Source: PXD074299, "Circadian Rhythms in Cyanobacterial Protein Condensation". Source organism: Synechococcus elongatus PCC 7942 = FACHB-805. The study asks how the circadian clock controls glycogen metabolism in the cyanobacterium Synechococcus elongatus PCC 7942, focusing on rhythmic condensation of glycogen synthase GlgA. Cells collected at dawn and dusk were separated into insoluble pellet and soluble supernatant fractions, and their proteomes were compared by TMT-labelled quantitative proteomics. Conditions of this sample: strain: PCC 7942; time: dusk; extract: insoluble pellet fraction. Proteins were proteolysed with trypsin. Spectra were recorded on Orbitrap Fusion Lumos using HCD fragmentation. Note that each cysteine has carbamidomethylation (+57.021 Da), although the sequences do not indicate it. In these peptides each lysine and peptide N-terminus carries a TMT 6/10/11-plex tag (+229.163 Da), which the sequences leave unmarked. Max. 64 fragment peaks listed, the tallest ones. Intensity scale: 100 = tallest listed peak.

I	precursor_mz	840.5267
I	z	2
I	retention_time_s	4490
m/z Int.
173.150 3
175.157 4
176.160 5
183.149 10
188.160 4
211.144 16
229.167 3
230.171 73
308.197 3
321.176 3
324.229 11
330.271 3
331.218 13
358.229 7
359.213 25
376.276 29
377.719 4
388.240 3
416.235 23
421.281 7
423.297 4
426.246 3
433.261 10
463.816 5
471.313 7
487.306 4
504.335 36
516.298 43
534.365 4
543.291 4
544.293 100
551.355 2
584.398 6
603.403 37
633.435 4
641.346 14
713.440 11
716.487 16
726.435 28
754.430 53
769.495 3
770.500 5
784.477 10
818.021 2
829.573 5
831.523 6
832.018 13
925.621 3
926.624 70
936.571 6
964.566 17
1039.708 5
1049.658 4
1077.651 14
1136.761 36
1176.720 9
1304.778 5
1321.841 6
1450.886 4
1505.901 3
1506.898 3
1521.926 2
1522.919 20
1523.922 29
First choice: EGQPLPLIVQK
P(correct): 99%
PTMs: only the fixed ones
Chemical formula: C72[13C]8H136N16[15N]2O20
Intensity explained: 82%
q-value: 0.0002
Ions assigned: internal-PL-CO (183.15), internal-PL (211.14), intact tag (230.17), internal-PLP (308.20), internal-LPL (324.23), a1 (331.22), b1 (359.21), y1 (376.28), a2 (388.24), b2 (416.24), internal-PLPL (421.28), internal-PLIV (423.30), y6++ (463.82), y2-NH3 (487.31), y2 (504.34), a3 (516.30), internal-PLPLI (534.37), b3 (544.29), internal-PLIVQ (551.36), y3 (603.40), internal-PLPLIV (633.44), b4 (641.35), y4 (716.49), a5 (726.44), b5 (754.43), y5 (829.57), precursor-H2O++ (831.52), precursor-NH3++ (832.02), y6 (926.62), a7 (936.57), b7 (964.57), y7 (1039.71), a8 (1049.66), b8 (1077.65), y8 (1136.76), b9 (1176.72), b10 (1304.78), y10 (1321.84)